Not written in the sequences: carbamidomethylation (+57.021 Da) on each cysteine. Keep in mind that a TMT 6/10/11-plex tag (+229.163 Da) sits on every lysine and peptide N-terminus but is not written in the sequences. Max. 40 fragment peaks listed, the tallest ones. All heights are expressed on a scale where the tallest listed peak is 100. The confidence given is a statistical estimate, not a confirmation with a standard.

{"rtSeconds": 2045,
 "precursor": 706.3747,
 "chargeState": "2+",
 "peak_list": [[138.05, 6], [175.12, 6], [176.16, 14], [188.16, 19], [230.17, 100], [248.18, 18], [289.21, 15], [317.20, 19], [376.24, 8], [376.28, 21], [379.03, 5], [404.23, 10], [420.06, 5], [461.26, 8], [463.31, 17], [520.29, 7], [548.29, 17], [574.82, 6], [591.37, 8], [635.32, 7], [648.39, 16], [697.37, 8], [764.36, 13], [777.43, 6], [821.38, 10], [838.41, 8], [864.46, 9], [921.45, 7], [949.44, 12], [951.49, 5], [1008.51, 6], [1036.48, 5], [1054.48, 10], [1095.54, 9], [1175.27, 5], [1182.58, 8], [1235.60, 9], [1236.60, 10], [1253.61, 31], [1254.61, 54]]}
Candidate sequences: {"SSGSSEGQSK": "99%"}
Molecular formula: C51[13C]8H100N14[15N]2O23
Theoretical neutral mass: 1410.7356 Da
Mass error: -0.6 ppm
Bonds covered: 9 of 9
From protein: tRNA N(3)-cytidine methyltransferase METTL8, mitochondrial (METTL8, Q9H825)
Protein positions: 159-168
Peak annotations: [(230.17, "intact tag"), (289.21, "a1"), (317.20, "b1"), (376.24, "a2"), (376.28, "y1"), (404.23, "b2"), (461.26, "b3"), (463.31, "y2"), (520.29, "a4"), (548.29, "b4"), (591.37, "y3"), (635.32, "b5"), (648.39, "y4"), (697.37, "prec-18(2+)"), (764.36, "b6"), (777.43, "y5"), (821.38, "b7"), (864.46, "y6"), (921.45, "a8"), (949.44, "b8"), (951.49, "y7"), (1008.51, "y8"), (1036.48, "b9"), (1095.54, "y9")]

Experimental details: Derived from Homo sapiens. Conditions of this sample: strain: KKU-213; material: biliary tract cancer cells; extract: whole proteome. Protein cleavage by trypsin. Acquisition was done on Q Exactive.